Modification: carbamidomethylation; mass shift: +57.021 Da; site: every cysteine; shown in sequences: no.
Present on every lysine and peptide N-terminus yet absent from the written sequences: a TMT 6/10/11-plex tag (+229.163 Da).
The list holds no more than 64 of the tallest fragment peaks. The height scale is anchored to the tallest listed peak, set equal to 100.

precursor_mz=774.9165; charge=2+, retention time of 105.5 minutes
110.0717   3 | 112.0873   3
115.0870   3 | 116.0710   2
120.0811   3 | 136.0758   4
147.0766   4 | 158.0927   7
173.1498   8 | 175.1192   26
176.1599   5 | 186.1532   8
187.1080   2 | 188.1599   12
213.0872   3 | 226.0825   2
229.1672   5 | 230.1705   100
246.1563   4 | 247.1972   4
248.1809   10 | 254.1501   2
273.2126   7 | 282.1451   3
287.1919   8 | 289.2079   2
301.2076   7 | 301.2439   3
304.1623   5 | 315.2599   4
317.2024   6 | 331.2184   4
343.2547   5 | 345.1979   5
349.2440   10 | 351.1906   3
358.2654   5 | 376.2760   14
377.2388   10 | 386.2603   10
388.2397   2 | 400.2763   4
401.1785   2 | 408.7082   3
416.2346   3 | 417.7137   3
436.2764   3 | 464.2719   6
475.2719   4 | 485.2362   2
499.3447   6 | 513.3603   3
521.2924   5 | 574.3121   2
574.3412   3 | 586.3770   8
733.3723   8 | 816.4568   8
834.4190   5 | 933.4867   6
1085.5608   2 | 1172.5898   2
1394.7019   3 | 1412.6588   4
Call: FSGPDTVVVNER
ID confidence: 99%
Formula: C65[13C]4H110N17[15N]O22
Precursor mass error: +2.4 ppm
Measured neutral mass: 1547.818 Da
Annotated peaks: {"imm. R-NH3": 112.09, "imm. F": 120.08, "y1-NH3": 158.09, "y1": 175.12, "whole tag": 230.17, "y2": 304.16, "a1": 349.24, "b1": 377.24, "y3-NH3": 401.18, "a2": 436.28, "b2": 464.27, "b3": 521.29, "b5": 733.37, "y7": 816.46, "b6": 834.42, "b7": 933.49, "y10": 1085.56, "y11": 1172.59}

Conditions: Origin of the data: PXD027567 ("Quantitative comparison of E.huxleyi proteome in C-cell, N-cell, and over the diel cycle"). Organism(s): Emiliania huxleyi. Proteolytic enzyme: trypsin. Instrument: Q Exactive HF; fragmentation: HCD.